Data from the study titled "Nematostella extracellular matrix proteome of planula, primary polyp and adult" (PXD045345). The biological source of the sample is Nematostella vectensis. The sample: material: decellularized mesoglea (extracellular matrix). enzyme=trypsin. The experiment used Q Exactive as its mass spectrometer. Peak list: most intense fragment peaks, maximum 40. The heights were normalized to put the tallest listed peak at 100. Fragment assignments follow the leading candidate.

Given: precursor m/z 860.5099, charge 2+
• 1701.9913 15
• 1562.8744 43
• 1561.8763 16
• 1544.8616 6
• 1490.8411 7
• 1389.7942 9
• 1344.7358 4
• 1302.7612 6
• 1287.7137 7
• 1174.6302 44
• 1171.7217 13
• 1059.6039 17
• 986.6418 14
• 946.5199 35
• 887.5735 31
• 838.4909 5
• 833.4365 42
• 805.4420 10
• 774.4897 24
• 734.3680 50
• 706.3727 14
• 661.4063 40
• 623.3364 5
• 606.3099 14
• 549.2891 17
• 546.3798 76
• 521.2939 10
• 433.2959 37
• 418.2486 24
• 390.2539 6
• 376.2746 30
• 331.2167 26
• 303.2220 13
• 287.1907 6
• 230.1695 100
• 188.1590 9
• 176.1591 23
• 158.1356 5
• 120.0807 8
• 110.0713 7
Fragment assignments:
y1 376.2746
y2 433.2959
y3 546.3798
y4 661.4063
y5 774.4897
y6 887.5735
y7 986.6418
y9 1171.7217
y10 1302.7612
y11 1389.7942
b1 331.2167
b2 418.2486
b3 549.2891
b4 606.3099
b5 734.3680
b6 833.4365
b7 946.5199
b8 1059.6039
b9 1174.6302
b10 1287.7137
b11 1344.7358
a1 303.2220
a2 390.2539
a3 521.2939
a5 706.3727
a6 805.4420
tag ion 230.1695
Possible peptides: {"(+229.16)-TSMGQVLIDLGK(+229.16)": "high"}
Formula: C70[13C]8H136N16[15N]2O22S | Bond coverage: 11 of 11 | Protein: Uncharacterized protein (NEMVEDRAFT_v1g247335, A7STM9) | Position in protein: 731-742